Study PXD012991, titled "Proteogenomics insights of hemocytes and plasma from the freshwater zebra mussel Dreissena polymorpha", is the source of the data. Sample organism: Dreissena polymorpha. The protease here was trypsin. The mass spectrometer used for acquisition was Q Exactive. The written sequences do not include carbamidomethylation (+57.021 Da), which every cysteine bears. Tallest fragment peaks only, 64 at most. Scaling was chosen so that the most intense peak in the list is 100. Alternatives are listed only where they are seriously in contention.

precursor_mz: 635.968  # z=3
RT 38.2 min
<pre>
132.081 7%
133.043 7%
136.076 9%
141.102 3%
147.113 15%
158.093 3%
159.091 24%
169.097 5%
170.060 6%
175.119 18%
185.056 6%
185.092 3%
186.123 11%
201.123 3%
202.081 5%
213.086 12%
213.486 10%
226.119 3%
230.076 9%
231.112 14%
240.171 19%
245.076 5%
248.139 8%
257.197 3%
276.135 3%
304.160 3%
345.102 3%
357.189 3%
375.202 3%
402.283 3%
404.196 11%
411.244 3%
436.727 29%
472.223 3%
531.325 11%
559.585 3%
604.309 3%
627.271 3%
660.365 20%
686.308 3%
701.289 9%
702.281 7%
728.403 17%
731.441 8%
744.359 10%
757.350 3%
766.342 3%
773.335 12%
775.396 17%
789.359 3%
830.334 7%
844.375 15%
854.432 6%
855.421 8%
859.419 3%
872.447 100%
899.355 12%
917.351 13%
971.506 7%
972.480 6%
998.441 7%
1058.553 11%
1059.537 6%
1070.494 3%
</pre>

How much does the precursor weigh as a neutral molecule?
1904.882 Da. Working: subtract the proton mass 1.00728 from the m/z, then multiply by 3.

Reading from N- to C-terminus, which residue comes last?
Lysine, written K.

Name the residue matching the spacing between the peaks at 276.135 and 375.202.
A difference of 99.067 is observed; it matches valine (V), residue mass 99.068.

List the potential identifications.
QFVDNDESVPDEERVK
Estimated probability: 99%

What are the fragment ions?
147.11 (y1), 185.09 (internal PD-CO), 202.08 (internal DN-CO), 213.09 (internal PD), 230.08 (internal DN), 245.08 (internal DE), 248.14 (a2), 276.14 (b2), 345.10 (internal DND), 357.19 (b3-H2O), 375.20 (b3), 402.28 (y3), 436.73 (y7²⁺), 472.22 (b4-H2O), 531.33 (y4), 627.27 (internal PDEER), 660.37 (y5), 701.29 (b6-H2O), 702.28 (b6-NH3), 757.35 (y13-H2O²⁺), 766.34 (y13²⁺), 775.40 (y6), 830.33 (b7-H2O), 854.43 (y7-H2O), 855.42 (y7-NH3), 872.45 (y7), 917.35 (b8-H2O), 971.51 (y8), 1058.55 (y9)

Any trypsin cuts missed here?
The number of missed sites is 1: after R14.

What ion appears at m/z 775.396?
m/z 775.396, ion y6, the last 6 residues (DEERVK), charge 1+.

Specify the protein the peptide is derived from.
Replication protein A C-terminal domain-containing protein (DPMN_064108, A0A9D4HKS6), residues 98 to 113.

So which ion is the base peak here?
m/z 872.447 = y7; the last 7 residues (PDEERVK), charge 1+.